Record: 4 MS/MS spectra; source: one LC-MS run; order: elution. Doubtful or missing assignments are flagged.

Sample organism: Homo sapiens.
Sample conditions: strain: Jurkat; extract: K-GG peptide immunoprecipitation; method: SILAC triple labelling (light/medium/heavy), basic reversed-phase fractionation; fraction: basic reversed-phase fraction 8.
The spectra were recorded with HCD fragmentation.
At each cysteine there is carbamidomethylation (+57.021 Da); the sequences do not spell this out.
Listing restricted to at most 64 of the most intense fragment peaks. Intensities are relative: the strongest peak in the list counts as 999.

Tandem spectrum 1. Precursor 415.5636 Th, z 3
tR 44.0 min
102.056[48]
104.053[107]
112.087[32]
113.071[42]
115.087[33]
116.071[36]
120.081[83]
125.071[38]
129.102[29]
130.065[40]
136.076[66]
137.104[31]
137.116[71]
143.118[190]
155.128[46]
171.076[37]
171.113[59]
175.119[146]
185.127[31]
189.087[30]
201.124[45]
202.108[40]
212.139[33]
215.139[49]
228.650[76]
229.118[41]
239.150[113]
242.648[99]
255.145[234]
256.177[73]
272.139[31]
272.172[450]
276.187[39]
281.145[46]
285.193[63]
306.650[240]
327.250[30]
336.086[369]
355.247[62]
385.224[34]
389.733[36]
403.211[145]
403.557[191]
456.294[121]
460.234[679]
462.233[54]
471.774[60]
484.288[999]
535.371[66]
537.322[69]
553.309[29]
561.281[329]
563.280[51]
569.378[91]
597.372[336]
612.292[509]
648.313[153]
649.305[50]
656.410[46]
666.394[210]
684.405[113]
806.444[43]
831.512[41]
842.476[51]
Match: VRVELSTGMPR
Match probability: 0.90
Lower-ranked matches: nothing close
Fragment matches:
102.056: immonium E
104.053: immonium M
112.087: immonium R-NH3
171.076: ST-H2O internal
175.119: y1
189.087: ST internal
201.124: LS internal
202.108: y3 2+
229.118: VE internal
239.150: b2-NH3
242.648: b4 2+
255.145: y2-NH3
256.177: b2
272.139: y5-H2O 2+
272.172: y2
281.145: y5 2+
327.250: a3
355.247: b3
403.211: y3
456.294: a4
460.234: y4
484.288: b4
561.281: y5
569.378: a5
597.372: b5
648.313: y6
656.410: a6
666.394: b6-H2O
684.405: b6
842.476: b8

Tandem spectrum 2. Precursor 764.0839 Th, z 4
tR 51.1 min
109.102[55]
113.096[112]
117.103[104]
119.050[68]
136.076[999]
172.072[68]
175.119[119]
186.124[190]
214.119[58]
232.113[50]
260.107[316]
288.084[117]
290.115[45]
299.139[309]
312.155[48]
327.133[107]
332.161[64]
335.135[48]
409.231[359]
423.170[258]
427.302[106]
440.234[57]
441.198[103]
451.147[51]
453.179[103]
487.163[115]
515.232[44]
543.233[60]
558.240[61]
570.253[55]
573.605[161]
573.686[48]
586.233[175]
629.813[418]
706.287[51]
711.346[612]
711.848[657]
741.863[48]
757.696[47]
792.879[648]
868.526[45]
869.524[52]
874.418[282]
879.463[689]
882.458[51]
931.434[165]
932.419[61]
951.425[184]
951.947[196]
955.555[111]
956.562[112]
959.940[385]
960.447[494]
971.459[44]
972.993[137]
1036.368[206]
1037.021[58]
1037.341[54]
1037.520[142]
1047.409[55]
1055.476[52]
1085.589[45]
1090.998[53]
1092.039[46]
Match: VCYYYDGDVGNYYYGQ[Deamidated]GHPMKPHRI
Match probability: 0.90
Lower-ranked matches: nothing close
Fragment matches:
136.076: immonium Y
232.113: a2
260.107: b2
288.084: DGD internal
335.135: GNY internal
423.170: b3
451.147: YDGD internal
487.163: CYY internal
586.233: b4
629.813: y11 2+
711.346: y12 2+
711.848: y12 2+ M+1
792.879: y13 2+
874.418: y14 2+
931.434: y15 2+
951.425: y16-NH3 2+
959.940: y16 2+
960.447: y16 2+ M+1
1036.368: b8

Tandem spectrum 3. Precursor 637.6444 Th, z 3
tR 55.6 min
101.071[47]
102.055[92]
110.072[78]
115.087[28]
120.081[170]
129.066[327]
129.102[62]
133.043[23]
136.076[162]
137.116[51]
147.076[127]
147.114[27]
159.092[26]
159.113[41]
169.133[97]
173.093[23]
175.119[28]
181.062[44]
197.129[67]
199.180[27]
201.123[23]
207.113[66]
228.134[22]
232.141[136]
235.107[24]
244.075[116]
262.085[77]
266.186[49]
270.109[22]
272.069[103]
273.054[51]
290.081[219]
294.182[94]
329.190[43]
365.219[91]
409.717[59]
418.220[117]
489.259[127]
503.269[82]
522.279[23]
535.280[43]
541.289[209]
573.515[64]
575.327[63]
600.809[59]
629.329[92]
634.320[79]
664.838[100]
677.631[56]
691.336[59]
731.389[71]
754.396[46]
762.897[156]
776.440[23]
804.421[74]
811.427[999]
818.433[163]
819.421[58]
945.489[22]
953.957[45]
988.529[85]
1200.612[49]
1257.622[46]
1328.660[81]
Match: ECPPVAGPDGLSKAWGRGG
Match probability: 0.90
Lower-ranked matches: nothing close
Fragment matches:
101.071: AG-CO internal
102.055: a1
129.066: AG internal
133.043: immonium C(cam)
159.092: immonium W
169.133: PV-CO internal
197.129: PV internal
201.123: LS internal
228.134: VAG internal
262.085: a2
270.109: GPD internal
272.069: b2-H2O
290.081: b2
294.182: PPV internal
365.219: PPVA internal
409.717: y8 2+
541.289: y17 3+
600.809: y12 2+
629.329: y13 2+
664.838: y14 2+
731.389: y7
754.396: y16-NH3 2+
762.897: y16 2+
811.427: y17 2+
818.433: y8
988.529: y10
1200.612: y12
1257.622: y13
1328.660: y14

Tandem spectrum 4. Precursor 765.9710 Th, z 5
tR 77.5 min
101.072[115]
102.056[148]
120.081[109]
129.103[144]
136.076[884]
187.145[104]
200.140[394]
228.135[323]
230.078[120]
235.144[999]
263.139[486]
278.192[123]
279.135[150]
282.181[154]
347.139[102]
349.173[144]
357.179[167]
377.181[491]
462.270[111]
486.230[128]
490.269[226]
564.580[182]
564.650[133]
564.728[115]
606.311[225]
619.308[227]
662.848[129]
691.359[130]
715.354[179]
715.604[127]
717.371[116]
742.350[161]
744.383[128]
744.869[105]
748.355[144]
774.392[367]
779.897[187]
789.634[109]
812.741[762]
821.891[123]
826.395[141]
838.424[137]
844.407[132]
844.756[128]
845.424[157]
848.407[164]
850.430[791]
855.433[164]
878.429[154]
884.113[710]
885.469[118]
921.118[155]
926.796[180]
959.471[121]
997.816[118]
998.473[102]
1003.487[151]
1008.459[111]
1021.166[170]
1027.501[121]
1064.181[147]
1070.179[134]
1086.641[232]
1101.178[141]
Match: YVNLEEADNQTLDSYRNEIAYLN[Deamidated]KLQQHSDKI
Match probability: 0.40
Lower-ranked matches: YVNLEEADN[Deamidated]QTLDSYRNEIAYLNKLQQHSDKI (0.15); YVNLEEADNQTLDSYRN[Deamidated]EIAYLNKLQQHSDKI (0.15); YVNLEEADNQ[Deamidated]TLDSYRNEIAYLNKLQQHSDKI (0.10)
The peaks do not settle the modification site.
Fragment matches (top candidate):
101.072: immonium Q
102.056: immonium E
136.076: immonium Y
200.140: NL-CO internal
228.135: NL internal
230.078: DN internal
235.144: a2
263.139: b2
357.179: NLE internal
377.181: b3
462.270: a4
490.269: b4
606.311: y10 2+
619.308: b5
744.383: y12 2+
748.355: b6
774.392: y19 3+
812.741: y20 3+
850.430: y21 3+
855.433: y7
884.113: y22 3+
926.796: y23 3+